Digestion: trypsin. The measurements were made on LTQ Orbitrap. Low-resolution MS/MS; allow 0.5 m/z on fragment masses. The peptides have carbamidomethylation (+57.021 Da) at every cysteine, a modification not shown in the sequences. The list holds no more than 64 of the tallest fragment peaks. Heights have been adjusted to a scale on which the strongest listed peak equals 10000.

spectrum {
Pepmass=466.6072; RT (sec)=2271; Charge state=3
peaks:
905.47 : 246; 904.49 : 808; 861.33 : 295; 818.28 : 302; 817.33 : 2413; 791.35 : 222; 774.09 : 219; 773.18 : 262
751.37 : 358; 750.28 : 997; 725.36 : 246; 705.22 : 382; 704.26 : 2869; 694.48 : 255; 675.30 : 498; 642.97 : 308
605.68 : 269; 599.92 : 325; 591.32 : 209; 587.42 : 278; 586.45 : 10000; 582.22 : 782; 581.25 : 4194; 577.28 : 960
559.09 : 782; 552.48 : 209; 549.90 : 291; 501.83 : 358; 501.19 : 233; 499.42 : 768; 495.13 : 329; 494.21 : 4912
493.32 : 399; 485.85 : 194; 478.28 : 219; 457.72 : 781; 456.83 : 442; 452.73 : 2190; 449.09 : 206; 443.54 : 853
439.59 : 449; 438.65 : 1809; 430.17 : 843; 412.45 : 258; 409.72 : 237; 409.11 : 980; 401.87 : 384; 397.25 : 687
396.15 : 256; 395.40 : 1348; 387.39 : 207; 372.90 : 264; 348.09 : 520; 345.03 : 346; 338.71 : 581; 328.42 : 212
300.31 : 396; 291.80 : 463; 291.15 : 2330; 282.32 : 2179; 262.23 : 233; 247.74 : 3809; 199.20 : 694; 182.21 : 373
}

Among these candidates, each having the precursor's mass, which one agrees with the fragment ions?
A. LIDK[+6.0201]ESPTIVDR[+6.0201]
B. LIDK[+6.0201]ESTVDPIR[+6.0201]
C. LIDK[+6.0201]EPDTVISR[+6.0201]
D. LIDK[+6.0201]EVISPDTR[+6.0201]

Best fit: D

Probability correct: 99%
Explained peaks: 282.32 y2, 494.21 y4, 247.74 y4 2+, 581.25 y5, 291.15 y5 2+, 694.48 y6, 586.45 y10 2+, 642.97 y11 2+, 704.26 b6, 817.33 b7, 409.11 b7 2+, 904.49 b8, 452.73 b8 2+ or y8-H2O 2+, 577.28 a5 or y10-H2O 2+, 495.13 y4 isotope, 582.22 y5 isotope, 705.22 b6 isotope, 818.28 b7 isotope, 905.47 b8 isotope